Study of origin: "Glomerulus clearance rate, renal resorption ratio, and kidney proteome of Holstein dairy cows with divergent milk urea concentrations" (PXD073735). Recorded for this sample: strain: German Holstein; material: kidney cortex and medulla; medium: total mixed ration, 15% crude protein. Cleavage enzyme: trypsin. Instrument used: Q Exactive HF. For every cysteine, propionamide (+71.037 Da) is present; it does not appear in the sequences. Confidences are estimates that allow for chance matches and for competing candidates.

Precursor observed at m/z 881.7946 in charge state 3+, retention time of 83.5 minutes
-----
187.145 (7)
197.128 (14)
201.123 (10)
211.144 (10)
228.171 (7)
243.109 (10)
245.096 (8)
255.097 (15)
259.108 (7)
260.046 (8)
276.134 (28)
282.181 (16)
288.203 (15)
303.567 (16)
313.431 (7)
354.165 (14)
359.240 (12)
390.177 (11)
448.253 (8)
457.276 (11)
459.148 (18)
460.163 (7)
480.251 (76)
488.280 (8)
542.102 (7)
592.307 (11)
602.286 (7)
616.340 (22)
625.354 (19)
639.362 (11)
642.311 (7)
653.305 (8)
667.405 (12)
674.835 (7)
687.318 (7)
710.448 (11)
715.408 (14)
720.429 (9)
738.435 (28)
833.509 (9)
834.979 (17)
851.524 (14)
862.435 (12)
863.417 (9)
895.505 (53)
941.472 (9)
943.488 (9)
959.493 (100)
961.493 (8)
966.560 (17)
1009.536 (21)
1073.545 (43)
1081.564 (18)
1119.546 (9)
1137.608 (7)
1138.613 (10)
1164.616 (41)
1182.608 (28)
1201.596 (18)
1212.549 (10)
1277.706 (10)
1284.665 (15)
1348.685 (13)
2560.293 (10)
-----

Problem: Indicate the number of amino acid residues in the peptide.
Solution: Length: 23 residues.

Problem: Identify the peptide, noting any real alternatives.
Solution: APLLTEIIDDTIFQNPM(ox)VQEAIR [secure]

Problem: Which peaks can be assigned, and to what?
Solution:
ion	m/z
y2	288.203
y3	359.240
y4	488.280
y5	616.340
y6	715.408
y7	862.435
y8	959.493
y8++	480.251
y9	1073.545
y10	1201.596
y11	1348.685
y11++	674.835
b3	282.181
b6	625.354
b7	738.435
b8	851.524
b9	966.560
b10	1081.564
b11	1182.608
y8-H2O	941.472
y8-CH4SO++	448.253
y9-CH4SO	1009.536
y10-H2O++	592.307
y11-CH4SO	1284.665
b7-H2O	720.429
b8-H2O	833.509
b11-H2O	1164.616
b12-H2O	1277.706
a7	710.448
PL internal	211.144
QN internal	243.109
PM(ox) internal	245.096
FQ internal	276.134
FQN internal	390.177
PLLTEI internal	667.405

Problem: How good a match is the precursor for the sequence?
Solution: The theoretical value, m/z 881.7948, yields a relative error of -0.2 ppm.